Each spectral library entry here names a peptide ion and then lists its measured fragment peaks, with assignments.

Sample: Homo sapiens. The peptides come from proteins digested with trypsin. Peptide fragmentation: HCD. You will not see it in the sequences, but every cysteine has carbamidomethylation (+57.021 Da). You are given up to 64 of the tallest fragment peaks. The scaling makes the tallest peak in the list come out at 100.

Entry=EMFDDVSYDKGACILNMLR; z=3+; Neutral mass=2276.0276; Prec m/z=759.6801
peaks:
• '102.055' '5' = a1
• '104.052' '6' = Imm-M
• '120.080' '100' = Imm-F
• '129.102' '18'
• '133.043' '5' = Imm-C(cam)
• '136.075' '9' = Imm-Y
• '167.081' '23'
• '175.118' '14' = y1
• '185.091' '37'
• '185.128' '3'
• '187.107' '8' = VS internal
• '215.084' '7'
• '223.107' '8'
• '226.118' '5'
• '233.094' '52' = a2
• '235.109' '4' = FD-CO internal
• '243.078' '9' = b2-H2O
• '244.128' '11' = DK internal
• '261.089' '27' = b2
• '263.102' '17' = FD internal
• '288.202' '5' = y2
• '330.128' '4' = DDV internal
• '332.194' '7'
• '360.117' '7'
• '366.128' '6' = SYD internal
• '378.128' '42' = FDD internal
• '390.146' '11' = b3-H2O
• '419.242' '6' = y3
• '449.201' '5'
• '459.167' '5'
• '477.192' '4' = FDDV internal
• '505.173' '7' = b4-H2O
• '533.286' '22' = y4
• '574.193' '3'
• '588.320' '14' = y10^2
• '620.200' '17' = b5-H2O
• '622.279' '4'
• '645.833' '12' = y11^2
• '646.367' '34' = y5
• '719.268' '3' = b6-H2O
• '727.367' '16' = y12^2
• '762.374' '5' = y13-NH3^2
• '770.880' '65' = y13^2
• '816.315' '3'
• '820.423' '20' = y14^2
• '858.744' '4'
• '877.928' '22' = y15^2
• '878.428' '26' = y15^2 M+1
• '916.391' '3'
• '918.398' '6'
• '919.487' '21' = y7
• '926.425' '4'
• '926.930' '5' = y16-NH3^2
• '935.442' '34' = y16^2
• '947.350' '3'
• '951.348' '6'
• '990.520' '12' = y8
• '1000.473' '4'
• '1008.977' '39' = y17^2
• '1047.539' '46' = y9
• '1175.635' '7' = y10
• '1290.658' '9' = y11
• '1292.646' '4'
• '1541.732' '4'
How sure: 99%

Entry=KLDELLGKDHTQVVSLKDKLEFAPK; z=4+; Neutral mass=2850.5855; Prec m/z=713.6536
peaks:
• '70.066' '38' = Imm-P
• '72.082' '23' = Imm-V
• '84.045' '7' = Imm-E-H2O
• '84.081' '57' = Imm-K-NH3
• '86.097' '64' = Imm-L/I
• '101.071' '9' = Imm-Q
• '101.108' '6' = a1
• '102.056' '7' = Imm-E
• '110.072' '11' = Imm-H
• '120.081' '11' = Imm-F
• '129.102' '100' = y1-H2O
• '133.127' '8'
• '136.076' '32'
• '137.117' '9'
• '143.118' '6'
• '147.113' '9' = y1
• '157.134' '7'
• '173.129' '6'
• '175.119' '6'
• '185.129' '9'
• '197.165' '6'
• '200.139' '17'
• '213.087' '8'
• '223.109' '7'
• '226.154' '8' = y2-H2O
• '230.114' '9' = TQ internal
• '242.186' '9' = b2
• '244.165' '51' = y2
• '245.078' '6' = DE internal
• '251.103' '9'
• '276.102' '7'
• '315.205' '5' = y3
• '357.213' '6' = b3
• '358.164' '6' = LDE internal
• '389.186' '6'
• '399.248' '6'
• '462.274' '6' = y4
• '474.266' '9' = y8^2
• '480.296' '6'
• '544.255' '6'
• '575.319' '6' = b10^2
• '612.807' '22'
• '613.301' '17'
• '614.017' '12' = y16^3
• '621.782' '26'
• '652.351' '5' = y17^3
• '674.045' '5' = b18^3
• '681.399' '21'
• '704.408' '9' = y6
• '704.904' '9'
• '705.151' '9'
• '705.410' '11'
• '709.151' '20' = parent-H2O^4
• '709.399' '58' = parent-NH3^4
• '709.651' '64' = parent-NH3^4 M+1
• '717.412' '6'
• '751.759' '8' = y20^3
• '789.461' '8' = y21^3
• '789.782' '6'
• '832.471' '8' = b15^2
• '864.487' '5'
• '870.149' '8' = b23^3
• '908.506' '11' = y24^3
• '909.521' '6'
How sure: 99%

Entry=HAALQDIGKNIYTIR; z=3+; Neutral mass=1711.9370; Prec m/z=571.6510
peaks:
• '101.071' '12' = Imm-Q
• '102.055' '20'
• '110.071' '100' = Imm-H
• '120.081' '23'
• '129.102' '64'
• '133.127' '21'
• '136.075' '15' = Imm-Y
• '137.116' '14'
• '157.133' '22' = AL-CO internal
• '159.091' '9'
• '173.128' '23'
• '175.118' '22' = y1
• '181.108' '26' = a2
• '181.138' '13'
• '185.128' '24' = AL internal
• '185.164' '24'
• '186.123' '32' = y3-H2O^2
• '199.180' '12'
• '200.139' '9'
• '201.123' '15'
• '209.102' '61' = b2
• '213.159' '14'
• '244.091' '10' = QD internal
• '262.129' '11' = b3-H2O
• '280.140' '18' = b3
• '389.249' '10' = y3
• '393.222' '19' = b4
• '454.249' '25'
• '482.780' '14' = y8^2
• '521.282' '12' = b5
• '539.322' '18' = y9^2
• '543.261' '12'
• '549.279' '36'
• '552.312' '45' = y4
• '565.978' '14' = parent-NH3^3
• '583.290' '86'
• '597.792' '9'
• '618.306' '9'
• '636.307' '74' = b6
• '646.303' '11'
• '647.322' '14'
• '665.397' '29' = y5
• '682.358' '31'
• '711.848' '21'
• '730.394' '11'
• '745.373' '9'
• '749.394' '16' = b7
• '752.927' '20' = y13^2
• '753.421' '25'
• '757.396' '9'
• '768.871' '20'
• '779.437' '77' = y6
• '788.441' '27' = y14^2
• '790.411' '10'
• '804.385' '17'
• '806.409' '14' = b8
• '828.455' '12'
• '865.436' '10'
• '867.437' '9'
• '874.419' '10'
• '907.532' '10' = y7
• '916.446' '9'
• '964.553' '49' = y8
• '988.458' '15'
How sure: 99%